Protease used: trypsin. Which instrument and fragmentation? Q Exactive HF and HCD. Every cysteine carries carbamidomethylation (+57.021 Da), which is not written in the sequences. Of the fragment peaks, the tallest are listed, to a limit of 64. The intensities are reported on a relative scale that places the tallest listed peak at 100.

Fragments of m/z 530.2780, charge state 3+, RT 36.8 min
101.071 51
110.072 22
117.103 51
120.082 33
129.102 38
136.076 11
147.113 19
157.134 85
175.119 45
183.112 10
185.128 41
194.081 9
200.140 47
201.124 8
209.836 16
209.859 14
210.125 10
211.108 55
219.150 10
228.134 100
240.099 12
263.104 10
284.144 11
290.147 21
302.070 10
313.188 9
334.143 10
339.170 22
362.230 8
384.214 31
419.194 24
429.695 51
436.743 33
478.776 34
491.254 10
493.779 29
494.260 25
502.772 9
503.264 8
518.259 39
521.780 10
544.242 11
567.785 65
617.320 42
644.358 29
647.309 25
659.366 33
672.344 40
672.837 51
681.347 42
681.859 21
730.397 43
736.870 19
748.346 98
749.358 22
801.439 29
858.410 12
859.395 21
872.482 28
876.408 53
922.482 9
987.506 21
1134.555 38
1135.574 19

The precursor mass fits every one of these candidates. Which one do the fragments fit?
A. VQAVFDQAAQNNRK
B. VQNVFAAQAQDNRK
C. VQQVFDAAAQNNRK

Result: C, VQQVFDAAAQNNRK. Matched b and y ions: 6 for A, 4 for B and 13 for C.

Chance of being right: 99%
Peak labels:
b2: 228.13
y10++: 567.79
b2-NH3: 211.11
immonium Q: 101.07
y12-NH3++: 672.84
a2: 200.14
y6: 730.40
y12++: 681.35
y11++: 617.32
y12-H2O++: 672.34
y1-H2O: 129.10
y10: 1134.56
y8++: 436.74
y5: 659.37
immonium F: 120.08
y7: 801.44
y8: 872.48
y9++: 494.26
b3-NH3: 339.17
y9: 987.51
y13-NH3++: 736.87
y1: 147.11
b2-H2O: 210.13
internal FD: 263.10
internal FDA: 334.14
internal QQVF: 503.26